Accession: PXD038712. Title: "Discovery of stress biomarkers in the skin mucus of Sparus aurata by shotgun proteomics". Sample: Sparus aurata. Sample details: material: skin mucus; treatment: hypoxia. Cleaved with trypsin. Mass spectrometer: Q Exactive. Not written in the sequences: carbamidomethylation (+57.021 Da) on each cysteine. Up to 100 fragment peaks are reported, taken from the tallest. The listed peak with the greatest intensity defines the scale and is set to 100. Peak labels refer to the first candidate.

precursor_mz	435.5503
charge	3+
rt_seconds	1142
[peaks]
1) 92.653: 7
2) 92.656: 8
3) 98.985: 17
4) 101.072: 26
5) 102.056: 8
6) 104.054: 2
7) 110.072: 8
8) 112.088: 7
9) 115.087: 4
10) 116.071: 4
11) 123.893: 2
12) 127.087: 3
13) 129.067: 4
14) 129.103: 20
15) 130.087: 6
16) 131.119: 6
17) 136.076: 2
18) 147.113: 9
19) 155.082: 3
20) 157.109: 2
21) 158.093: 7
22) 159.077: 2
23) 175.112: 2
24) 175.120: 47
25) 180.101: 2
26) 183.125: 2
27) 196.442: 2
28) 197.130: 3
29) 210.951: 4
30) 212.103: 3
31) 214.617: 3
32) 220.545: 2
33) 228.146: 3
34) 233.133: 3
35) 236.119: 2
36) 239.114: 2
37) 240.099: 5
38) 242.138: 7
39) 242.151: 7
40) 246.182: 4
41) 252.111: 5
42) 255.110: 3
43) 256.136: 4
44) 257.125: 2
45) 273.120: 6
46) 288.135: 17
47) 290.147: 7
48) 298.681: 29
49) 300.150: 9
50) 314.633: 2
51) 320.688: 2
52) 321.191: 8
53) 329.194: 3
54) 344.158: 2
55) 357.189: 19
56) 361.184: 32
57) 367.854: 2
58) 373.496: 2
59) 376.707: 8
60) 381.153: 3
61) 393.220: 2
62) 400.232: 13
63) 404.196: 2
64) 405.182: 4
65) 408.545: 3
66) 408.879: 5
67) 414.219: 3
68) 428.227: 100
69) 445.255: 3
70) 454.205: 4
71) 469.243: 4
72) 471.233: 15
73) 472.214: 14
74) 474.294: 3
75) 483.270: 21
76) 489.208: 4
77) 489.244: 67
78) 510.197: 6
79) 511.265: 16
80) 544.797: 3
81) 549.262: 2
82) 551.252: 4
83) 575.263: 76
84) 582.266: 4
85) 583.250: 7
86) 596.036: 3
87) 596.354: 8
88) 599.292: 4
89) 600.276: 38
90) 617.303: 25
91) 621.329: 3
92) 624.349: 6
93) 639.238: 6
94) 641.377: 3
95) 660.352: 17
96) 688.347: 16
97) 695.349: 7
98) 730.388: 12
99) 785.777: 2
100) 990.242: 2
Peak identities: [(175.120, "y1 +R"), (290.147, "y2 +D"), (361.184, "y3 +A"), (489.244, "y4 +Q"), (617.303, "y5 +Q"), (730.388, "y6 +L"), (228.146, "b2 +RA"), (357.189, "b3 +E"), (428.227, "b4 +A"), (214.617, "b4²⁺"), (575.263, "b5 +M[Oxidation]"), (288.135, "b5²⁺"), (688.347, "b6 +L"), (157.109, "y1-H2O"), (158.093, "y1-NH3"), (273.120, "y2-NH3"), (344.158, "y3-NH3"), (471.233, "y4-H2O"), (472.214, "y4-NH3"), (236.119, "y4-H2O²⁺"), (599.292, "y5-H2O"), (600.276, "y5-NH3"), (300.150, "y5-H2O²⁺"), (511.265, "b5-CH4SO"), (624.349, "b6-CH4SO"), (329.194, "a3"), (400.232, "a4"), (660.352, "a6"), (414.219, "prec-CH4SO³⁺"), (242.151, "internal-LQ"), (257.125, "internal-QQ"), (101.072, "imm. Q"), (102.056, "imm. E"), (104.054, "imm. M"), (112.088, "imm. R-NH3")]
Interpretation: RAEAM[Oxidation]LQQADR
How sure: 99%
Mods: oxidation on M5
Formula: C51H89N19O19S
Error: -0.9 ppm
Intensity explained: 66%
Cleavages seen: 9 of 10
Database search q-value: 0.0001
Protein: Plastin-3 (PLS3, A0A671X3I5)
Location: 335-345
Order not shown by the fragments: R1-A2